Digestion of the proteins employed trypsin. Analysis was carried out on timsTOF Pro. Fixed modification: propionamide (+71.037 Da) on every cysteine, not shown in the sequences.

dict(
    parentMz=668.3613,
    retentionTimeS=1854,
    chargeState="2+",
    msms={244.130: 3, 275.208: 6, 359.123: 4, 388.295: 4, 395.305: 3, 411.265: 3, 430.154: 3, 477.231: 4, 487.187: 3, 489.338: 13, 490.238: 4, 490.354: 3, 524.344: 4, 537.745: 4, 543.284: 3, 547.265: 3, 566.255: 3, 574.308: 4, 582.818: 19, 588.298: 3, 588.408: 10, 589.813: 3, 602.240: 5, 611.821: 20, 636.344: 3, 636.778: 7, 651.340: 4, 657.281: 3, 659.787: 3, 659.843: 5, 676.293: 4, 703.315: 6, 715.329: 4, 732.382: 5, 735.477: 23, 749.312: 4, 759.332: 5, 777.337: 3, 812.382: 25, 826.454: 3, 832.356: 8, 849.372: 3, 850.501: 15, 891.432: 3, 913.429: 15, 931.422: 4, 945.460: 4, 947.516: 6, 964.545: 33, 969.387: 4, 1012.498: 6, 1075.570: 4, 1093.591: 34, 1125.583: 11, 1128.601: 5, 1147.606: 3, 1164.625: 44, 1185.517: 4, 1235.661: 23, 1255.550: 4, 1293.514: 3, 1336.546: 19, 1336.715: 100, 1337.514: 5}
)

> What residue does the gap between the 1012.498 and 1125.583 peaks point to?
The separation is 113.085, consistent with leucine or isoleucine (L/I) at residue mass 113.084.

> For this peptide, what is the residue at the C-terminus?
R, that is, arginine.

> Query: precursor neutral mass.
Mass (neutral) 1334.708 Da, computed as (m/z − 1.00728) × 2.

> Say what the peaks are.
715.329 (y5) | 812.382 (y6) | 913.429 (y7) | 1012.498 (y8) | 1125.583 (y9) | 611.821 (y10++) | 524.344 (b5) | 659.843 (precursor-NH3++)

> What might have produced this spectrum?
LPLVTPHTQCR 0.99

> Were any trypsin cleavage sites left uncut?
Missed sites: 0.

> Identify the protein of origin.
26S proteasome regulatory subunit 4 (PSMC1, P62191), residues 49 to 59.

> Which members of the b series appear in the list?
b5.